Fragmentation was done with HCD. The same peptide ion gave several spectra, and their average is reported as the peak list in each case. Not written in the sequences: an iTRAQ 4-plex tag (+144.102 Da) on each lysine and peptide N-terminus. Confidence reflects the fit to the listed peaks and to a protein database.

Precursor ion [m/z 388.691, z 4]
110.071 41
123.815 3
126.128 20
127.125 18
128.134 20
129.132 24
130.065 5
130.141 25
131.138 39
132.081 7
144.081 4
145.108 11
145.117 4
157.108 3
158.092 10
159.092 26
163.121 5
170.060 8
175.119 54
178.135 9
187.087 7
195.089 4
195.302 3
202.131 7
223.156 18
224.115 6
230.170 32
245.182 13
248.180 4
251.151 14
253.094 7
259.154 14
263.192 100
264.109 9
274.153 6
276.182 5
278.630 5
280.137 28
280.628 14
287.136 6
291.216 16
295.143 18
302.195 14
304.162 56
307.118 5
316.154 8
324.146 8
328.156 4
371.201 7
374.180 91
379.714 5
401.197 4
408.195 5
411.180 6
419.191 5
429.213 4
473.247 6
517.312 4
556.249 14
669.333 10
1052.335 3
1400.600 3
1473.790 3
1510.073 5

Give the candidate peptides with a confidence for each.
{"GGDVSWHIHDER": "confident, 99%"}

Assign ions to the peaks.
110.071 -> immonium H | 145.108 -> intact tag | 157.108 -> y1-H2O | 158.092 -> y1-NH3 | 159.092 -> immonium W | 175.119 -> y1 | 202.131 -> b1 | 259.154 -> b2 | 278.630 -> y4++ | 287.136 -> y2-NH3 | 304.162 -> y2 | 374.180 -> b3 | 411.180 -> SWH internal | 419.191 -> y3 | 473.247 -> b4 | 556.249 -> y4 | 669.333 -> y5